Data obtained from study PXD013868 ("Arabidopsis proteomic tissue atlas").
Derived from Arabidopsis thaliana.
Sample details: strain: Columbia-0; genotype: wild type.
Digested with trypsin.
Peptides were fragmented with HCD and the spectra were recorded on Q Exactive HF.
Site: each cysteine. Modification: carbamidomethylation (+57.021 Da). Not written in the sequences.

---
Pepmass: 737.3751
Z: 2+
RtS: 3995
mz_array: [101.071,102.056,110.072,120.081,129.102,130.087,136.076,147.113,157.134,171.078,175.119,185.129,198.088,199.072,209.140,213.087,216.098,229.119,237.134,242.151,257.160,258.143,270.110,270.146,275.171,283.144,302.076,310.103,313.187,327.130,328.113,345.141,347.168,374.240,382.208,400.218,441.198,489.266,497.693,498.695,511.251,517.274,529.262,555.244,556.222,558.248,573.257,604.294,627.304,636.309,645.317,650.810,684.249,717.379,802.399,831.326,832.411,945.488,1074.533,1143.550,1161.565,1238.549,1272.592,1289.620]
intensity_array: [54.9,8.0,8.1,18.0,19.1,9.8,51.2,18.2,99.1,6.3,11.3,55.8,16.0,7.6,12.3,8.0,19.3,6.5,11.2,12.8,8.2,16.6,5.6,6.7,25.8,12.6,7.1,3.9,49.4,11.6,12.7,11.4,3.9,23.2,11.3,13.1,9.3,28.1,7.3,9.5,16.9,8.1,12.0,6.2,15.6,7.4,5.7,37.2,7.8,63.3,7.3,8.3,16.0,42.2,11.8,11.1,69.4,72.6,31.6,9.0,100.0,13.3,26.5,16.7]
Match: AIQSELDLDDVQK
Conf.: 0.99
Formula: C62H104N16O25
Calculated mass: 1472.7359 Da
Matched intensity: 76%
Neutral mass: 1472.736 Da
Identified fragments: {"y10": 1161.57, "a2": 157.13, "y8": 945.49, "y7": 832.41, "y11-H2O++": 636.31, "b2": 185.13, "imm(Q)": 101.07, "b3": 313.19, "y6": 717.38, "y5": 604.29, "y9": 1074.53, "y4": 489.27, "y11-NH3": 1272.59, "y2": 275.17, "y3": 374.24, "internal QS": 216.10, "y1-H2O": 129.10, "y1": 147.11, "b5-H2O": 511.25, "y11": 1289.62, "y2-NH3": 258.14, "internal QS-H2O": 198.09, "b4": 400.22, "internal IQ": 242.15, "b5": 529.26, "internal QSE-H2O": 327.13, "internal QSE": 345.14, "b4-H2O": 382.21, "y1-NH3": 130.09, "y10-H2O": 1143.55, "y2-H2O": 257.16, "imm(E)": 102.06, "y11++": 645.32, "internal LD": 229.12}